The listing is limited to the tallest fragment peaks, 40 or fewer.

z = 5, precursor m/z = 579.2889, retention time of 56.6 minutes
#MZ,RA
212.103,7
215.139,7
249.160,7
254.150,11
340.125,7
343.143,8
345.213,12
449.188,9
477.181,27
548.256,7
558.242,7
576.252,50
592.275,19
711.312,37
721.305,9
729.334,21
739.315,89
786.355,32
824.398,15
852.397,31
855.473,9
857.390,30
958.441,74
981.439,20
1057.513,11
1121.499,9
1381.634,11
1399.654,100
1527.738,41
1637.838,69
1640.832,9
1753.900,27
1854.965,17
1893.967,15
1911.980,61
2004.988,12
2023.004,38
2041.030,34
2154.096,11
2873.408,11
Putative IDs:
  SDHHVYLEGTLLKPNMVTAGHSC(+57.02)PTK: 99%
Mods: carbamidomethylation on C23 | Precursor mass error: +0.8 ppm | Matched intensity: 87% | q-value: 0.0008 | Measured neutral mass: 2891.408 Da
Assigned peaks:
internal-PN 212.103
internal-TL 215.139
b3 340.125
internal-PNM 343.143
y3 345.213
a4 449.188
b4 477.181
a5 548.256
b5-H2O 558.242
b5 576.252
y5 592.275
y6-H2O 711.312
b6-H2O 721.305
y6 729.334
b6 739.315
y7 786.355
b7 852.397
y8 857.390
y9 958.441
b8 981.439
y10 1057.513
b10-H2O 1121.499
y13-H2O 1381.634
y13 1399.654
y14 1527.738
y15 1640.832
y16 1753.900
y17 1854.965
y18-H2O 1893.967
y18 1911.980
y19-H2O 2023.004
y19 2041.030
y20 2154.096

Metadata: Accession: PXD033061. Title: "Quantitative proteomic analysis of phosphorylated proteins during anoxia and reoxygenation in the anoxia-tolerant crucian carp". The specimen is from Carassius carassius. The proteins underwent trypsin digestion. Instrument used: Q Exactive.